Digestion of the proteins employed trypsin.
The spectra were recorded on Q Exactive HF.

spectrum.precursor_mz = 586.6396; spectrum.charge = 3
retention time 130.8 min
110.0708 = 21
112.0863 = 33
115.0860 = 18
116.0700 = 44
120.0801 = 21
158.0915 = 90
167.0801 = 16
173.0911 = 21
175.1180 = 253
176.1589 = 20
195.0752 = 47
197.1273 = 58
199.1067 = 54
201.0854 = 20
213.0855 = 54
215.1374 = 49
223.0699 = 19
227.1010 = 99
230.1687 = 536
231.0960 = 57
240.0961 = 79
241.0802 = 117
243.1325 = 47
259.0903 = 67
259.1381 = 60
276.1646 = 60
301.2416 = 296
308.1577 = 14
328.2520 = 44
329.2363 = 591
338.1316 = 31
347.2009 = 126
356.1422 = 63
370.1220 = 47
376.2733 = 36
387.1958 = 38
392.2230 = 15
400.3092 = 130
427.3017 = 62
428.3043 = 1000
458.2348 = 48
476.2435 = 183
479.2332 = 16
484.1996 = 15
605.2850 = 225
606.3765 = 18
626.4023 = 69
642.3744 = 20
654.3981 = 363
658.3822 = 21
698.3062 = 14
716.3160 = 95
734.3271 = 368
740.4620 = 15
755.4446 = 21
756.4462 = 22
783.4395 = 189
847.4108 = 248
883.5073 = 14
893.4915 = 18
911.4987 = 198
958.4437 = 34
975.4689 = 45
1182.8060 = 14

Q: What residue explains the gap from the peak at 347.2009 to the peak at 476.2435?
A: Difference 129.0426, in line with glutamate (E) (residue mass 129.0426).

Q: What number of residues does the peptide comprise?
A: It has 13 residues.

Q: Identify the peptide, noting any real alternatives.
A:
- [+229.1629]-VVPEEQLEEEATR: 99%

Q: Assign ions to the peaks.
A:
175.1180	y1
276.1646	y2
347.2009	y3
476.2435	y4
605.2850	y5
734.3271	y6
847.4108	y7
975.4689	y8
329.2363	b1
428.3043	b2
654.3981	b4
783.4395	b5
911.4987	b6
158.0915	y1-NH3
259.1381	y2-NH3
458.2348	y4-H2O
716.3160	y6-H2O
958.4437	y8-NH3
479.2332	y8-H2O 2+
893.4915	b6-H2O
301.2416	a1
400.3092	a2
626.4023	a4
755.4446	a5
883.5073	a6
173.0911	AT internal
197.1273	VP internal
199.1067	PE-CO internal
201.0854	EA internal
215.1374	LE-CO internal
227.1010	PE internal
231.0960	EE-CO internal
241.0802	EE-H2O internal
243.1325	LE internal
259.0903	EE internal
338.1316	PEE-H2O internal
356.1422	PEE internal
484.1996	PEEQ internal
112.0863	immonium R-NH3
230.1687	intact tag

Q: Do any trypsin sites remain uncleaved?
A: The peptide contains none.